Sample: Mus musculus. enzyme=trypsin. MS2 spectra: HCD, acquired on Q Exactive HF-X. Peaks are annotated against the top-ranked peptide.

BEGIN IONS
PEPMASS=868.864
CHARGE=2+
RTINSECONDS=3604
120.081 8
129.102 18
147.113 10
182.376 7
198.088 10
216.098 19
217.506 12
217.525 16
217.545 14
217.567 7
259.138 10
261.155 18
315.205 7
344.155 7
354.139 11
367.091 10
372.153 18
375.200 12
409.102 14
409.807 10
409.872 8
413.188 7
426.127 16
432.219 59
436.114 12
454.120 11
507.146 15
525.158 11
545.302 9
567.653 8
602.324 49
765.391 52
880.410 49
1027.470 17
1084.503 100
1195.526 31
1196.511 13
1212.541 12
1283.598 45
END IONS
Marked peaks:
m/z 1084.503: y10
m/z 432.219: y4
m/z 765.391: y7
m/z 602.324: y6
m/z 880.410: y8
m/z 1283.598: y12
m/z 1195.526: y11-NH3
m/z 216.098: b3
m/z 261.155: y2
m/z 129.102: y1-H2O
m/z 1027.470: y9
m/z 426.127: a5
m/z 507.146: b6-H2O
m/z 375.200: y3
m/z 436.114: b5-H2O
m/z 525.158: b6
m/z 454.120: b5
m/z 198.088: b3-H2O
m/z 367.091: b4
m/z 147.113: y1
m/z 545.302: y5
m/z 120.081: immonium F
m/z 344.155: internal SAQG
First choice: GASC(triox)SAQGFDYGLGNNK - 0.90
Theoretical neutral mass: 1735.7108 Da | Intensity explained: 77% | Bond coverage: 14 of 16 | Protein's organism: Mus musculus | Measured neutral mass: 1735.713 Da | Stretches of unproven order: G1-S3